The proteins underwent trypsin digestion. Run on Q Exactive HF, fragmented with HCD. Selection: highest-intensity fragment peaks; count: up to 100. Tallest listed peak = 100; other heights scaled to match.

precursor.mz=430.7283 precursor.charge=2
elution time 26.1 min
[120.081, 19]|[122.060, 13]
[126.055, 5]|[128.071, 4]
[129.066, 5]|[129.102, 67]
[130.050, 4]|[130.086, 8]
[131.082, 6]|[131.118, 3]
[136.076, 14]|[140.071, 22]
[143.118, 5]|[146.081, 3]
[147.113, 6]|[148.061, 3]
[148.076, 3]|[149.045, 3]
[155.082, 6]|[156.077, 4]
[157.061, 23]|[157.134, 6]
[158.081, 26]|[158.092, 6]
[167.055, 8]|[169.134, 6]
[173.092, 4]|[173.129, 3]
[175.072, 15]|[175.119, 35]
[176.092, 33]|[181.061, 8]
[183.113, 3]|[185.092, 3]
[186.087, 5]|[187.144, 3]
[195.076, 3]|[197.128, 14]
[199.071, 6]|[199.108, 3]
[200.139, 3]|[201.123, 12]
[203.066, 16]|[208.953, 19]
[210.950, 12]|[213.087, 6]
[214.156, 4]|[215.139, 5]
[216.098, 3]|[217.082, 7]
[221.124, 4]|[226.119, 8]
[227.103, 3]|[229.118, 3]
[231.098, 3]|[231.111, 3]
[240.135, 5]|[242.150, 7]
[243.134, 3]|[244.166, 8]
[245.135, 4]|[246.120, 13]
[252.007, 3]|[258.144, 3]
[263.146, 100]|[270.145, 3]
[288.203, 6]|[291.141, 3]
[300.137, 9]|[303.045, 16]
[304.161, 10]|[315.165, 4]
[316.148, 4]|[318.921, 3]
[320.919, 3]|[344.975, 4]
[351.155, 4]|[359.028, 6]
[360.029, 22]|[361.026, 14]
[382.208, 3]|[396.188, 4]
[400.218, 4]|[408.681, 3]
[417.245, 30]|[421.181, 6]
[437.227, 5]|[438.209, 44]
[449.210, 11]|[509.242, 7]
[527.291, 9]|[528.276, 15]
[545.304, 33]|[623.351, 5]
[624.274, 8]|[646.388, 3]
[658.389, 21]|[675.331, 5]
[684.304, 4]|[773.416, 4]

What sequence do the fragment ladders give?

A precursor at m/z 430.7283 with charge 2+ means a neutral mass of 859.442 Da.

Series: y; read from: C-terminus; start: water plus a proton (19.018):
y1 175.119: +156.101 = R
y2 304.161: +129.042 = E
y3 417.245: +113.084 = L/I
y4 545.304: +128.059 = Q
y5 658.389: +113.085 = L/I
y6 773.416: +115.027 = D
MH+ - last y ion: 87.03 = S

With a proton (1.007) as the starting point, the b ladder from the N-terminus reads:
b2 203.066: +202.059 = a gap that fits A + M, or C + V, or D + S (order open)
b3 316.148: +113.082 = L/I

Result: SDLQLER, 859.440 Da (calculated). These steps cannot tell L from I.

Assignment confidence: firm, 99%
Peak annotations:
- 175.12: y1
- 545.30: y4
- 417.25: y3
- 658.39: y5
- 203.07: b2
- 528.28: y4-NH3
- 175.07: a2
- 304.16: y2
- 527.29: y4-H2O
- 158.09: y1-NH3
- 400.22: y3-NH3
- 773.42: y6
- 316.15: b3